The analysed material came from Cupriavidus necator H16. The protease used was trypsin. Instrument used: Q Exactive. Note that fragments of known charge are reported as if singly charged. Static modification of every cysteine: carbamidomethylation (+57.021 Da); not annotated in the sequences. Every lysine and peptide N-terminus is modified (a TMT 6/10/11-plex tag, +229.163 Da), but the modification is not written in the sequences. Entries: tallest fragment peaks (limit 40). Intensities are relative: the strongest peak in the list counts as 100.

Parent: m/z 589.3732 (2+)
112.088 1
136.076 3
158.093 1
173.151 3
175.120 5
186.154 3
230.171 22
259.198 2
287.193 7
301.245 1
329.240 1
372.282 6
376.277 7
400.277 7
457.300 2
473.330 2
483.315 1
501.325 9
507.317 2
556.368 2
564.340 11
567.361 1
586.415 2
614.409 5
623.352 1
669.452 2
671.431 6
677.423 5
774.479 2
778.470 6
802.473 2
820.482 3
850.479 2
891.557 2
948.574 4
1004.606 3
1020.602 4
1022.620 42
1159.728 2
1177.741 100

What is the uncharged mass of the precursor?
From (m/z − 1.00728) × 2 we get 1176.732 Da.

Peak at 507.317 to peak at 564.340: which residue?
The step is 57.023; glycine (G) has residue mass 57.021 and matches it.

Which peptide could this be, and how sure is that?
GLTLGMK
Confidence: 0.99

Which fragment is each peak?
  376.28 y1
  507.32 y2
  564.34 y3
  677.42 y4
  778.47 y5
  891.56 y6
  287.19 b1
  400.28 b2
  501.33 b3
  614.41 b4
  671.43 b5
  802.47 b6
  483.32 b3-H2O
  259.20 a1
  372.28 a2
  473.33 a3
  586.42 a4
  774.48 a6
  1177.74 precursor
  230.17 whole tag